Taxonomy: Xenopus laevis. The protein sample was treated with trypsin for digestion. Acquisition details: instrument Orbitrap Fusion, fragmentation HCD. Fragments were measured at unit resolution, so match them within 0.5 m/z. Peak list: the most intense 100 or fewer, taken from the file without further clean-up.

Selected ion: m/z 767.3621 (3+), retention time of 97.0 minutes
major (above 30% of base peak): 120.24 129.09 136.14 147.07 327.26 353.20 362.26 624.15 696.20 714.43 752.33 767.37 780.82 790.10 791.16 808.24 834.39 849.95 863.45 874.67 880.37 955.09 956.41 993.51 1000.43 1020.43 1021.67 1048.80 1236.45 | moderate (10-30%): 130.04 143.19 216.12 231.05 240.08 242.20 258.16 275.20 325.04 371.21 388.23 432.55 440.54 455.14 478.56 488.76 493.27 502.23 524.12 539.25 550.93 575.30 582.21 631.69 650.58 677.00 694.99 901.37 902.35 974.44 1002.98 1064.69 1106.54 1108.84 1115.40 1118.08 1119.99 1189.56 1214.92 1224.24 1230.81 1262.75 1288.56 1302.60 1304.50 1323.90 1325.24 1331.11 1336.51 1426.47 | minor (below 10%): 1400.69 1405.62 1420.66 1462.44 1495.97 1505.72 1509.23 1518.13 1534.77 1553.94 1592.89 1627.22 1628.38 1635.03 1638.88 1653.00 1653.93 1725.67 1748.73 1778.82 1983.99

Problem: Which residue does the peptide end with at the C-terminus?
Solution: It is lysine (K).

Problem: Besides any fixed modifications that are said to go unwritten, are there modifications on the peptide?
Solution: No modifications to list.

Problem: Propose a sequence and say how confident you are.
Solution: AVGVSQLDMYGDALQQMMSQK
Reliability: secure

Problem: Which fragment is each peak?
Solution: 129.09 y1-H2O, 136.14 imm. Y, 143.19 a2, 147.07 y1, 258.16 y2-NH3, 275.20 y2, 327.26 b4, 362.26 y3, 493.27 y4, 624.15 y5, 752.33 y6, 880.37 y7, 901.37 b9, 993.51 y8, 1064.69 y9 or b10, 1115.40 y20++, 1236.45 y11 or b12, 1420.66 b14

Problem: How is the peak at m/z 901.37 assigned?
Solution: Peak at m/z 901.37, assigned b9: the first 9 residues (AVGVSQLDM), charge 1+.

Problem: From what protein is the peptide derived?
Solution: Mitotic deacetylase-associated SANT domain protein isoform X1 (mideas.S, A0A8J0TNY9), residues 141 to 161 (other genes whose proteins hold it: 2).

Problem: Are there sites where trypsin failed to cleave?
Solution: No.

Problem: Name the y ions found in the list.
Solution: y1, y2, y3, y4, y5, y6, y7, y8 and y20.